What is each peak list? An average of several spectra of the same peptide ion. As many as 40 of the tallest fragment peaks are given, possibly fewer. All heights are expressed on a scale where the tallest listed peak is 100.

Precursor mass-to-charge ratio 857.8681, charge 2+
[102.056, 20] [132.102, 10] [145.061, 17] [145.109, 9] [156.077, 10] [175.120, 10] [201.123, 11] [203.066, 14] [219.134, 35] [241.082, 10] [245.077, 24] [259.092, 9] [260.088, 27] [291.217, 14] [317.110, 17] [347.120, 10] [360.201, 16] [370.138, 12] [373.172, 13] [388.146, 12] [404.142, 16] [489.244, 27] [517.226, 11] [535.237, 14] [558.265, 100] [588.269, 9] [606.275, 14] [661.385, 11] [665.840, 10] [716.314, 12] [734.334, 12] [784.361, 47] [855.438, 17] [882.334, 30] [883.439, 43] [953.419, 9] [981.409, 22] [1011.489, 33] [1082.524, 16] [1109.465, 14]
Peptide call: (+144.10)-SQES(+79.97)PEVQAGSGDSL
Conf.: 0.99
Not ruled out: none
Mods: an iTRAQ 4-plex tag on the N-terminus and phosphorylation on S4
Monoisotopic mass: 1713.7216 Da
Matched intensity: 73%
Bond coverage: 8 of 14
Protein: PHD finger protein 11 (Phf11, A6H5X4)
Residues: 323-337
Stretches of unproven order: S1-Q2, S4-E6, G10-D13
Ion assignments:
  102.056 Imm-E
  132.102 y(1)+
  145.061 int(GS)
  145.109 whole tag
  201.123 y(2)-H2O+
  203.066 int(DS)
  219.134 y(2)+
  260.088 int(SGD)
  317.110 int(GSGD)
  347.120 int(SGDS)
  360.201 b(2)+
  373.172 y(4)-H2O+
  489.244 b(3)+
  517.226 y(6)-H2O+
  535.237 y(6)+
  558.265 b(4)-H3PO4+
  588.269 y(7)-H2O+
  606.275 y(7)+
  734.334 y(8)+
  784.361 b(6)-H3PO4+
  882.334 b(6)+
  953.419 a(7)+
  981.409 b(7)+
  1011.489 b(8)-H3PO4+
  1082.524 b(9)-H3PO4+
  1109.465 b(8)+

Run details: The material is from Mus musculus. Method used for fragmentation: HCD.